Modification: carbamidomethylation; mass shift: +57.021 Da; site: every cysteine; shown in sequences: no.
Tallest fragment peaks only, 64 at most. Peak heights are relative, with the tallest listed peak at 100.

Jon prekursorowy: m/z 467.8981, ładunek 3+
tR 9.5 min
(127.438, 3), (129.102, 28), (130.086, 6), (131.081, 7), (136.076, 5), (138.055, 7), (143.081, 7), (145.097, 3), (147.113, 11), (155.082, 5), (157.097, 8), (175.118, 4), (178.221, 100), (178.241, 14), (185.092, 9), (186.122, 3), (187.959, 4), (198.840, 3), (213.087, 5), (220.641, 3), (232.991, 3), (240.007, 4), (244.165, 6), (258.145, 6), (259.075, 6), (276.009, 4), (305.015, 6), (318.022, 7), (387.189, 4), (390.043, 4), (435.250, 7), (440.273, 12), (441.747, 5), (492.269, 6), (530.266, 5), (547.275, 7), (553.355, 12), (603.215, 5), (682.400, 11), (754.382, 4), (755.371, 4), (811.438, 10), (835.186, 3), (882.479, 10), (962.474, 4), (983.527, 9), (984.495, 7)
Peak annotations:
m/z 147.113: y1
m/z 440.273: y3
m/z 220.641: y3²⁺
m/z 553.355: y4
m/z 682.400: y5
m/z 811.438: y6
m/z 882.479: y7
m/z 441.747: y7²⁺
m/z 983.527: y8
m/z 492.269: y8²⁺
m/z 143.081: b2
m/z 129.102: y1-H2O
m/z 130.086: y1-NH3
Putative peptide: AAM[+15.9949]ETAEELHRK
Estimated confidence: high, 99%
Modifications: oxidation on M3
Matched intensity: 32%
Bond coverage: 8 of 11
Observed mass: 1400.672 Da
Residues whose order the peaks leave open: M3-E4, H10-R11

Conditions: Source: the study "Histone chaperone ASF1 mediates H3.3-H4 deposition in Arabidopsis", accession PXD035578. The sample was taken from Arabidopsis thaliana. Experimental condition: strain: Col-0; method: IP-MS, 140 min gradient, Orbitrap. Digestion: trypsin. Spectra were acquired by HCD fragmentation.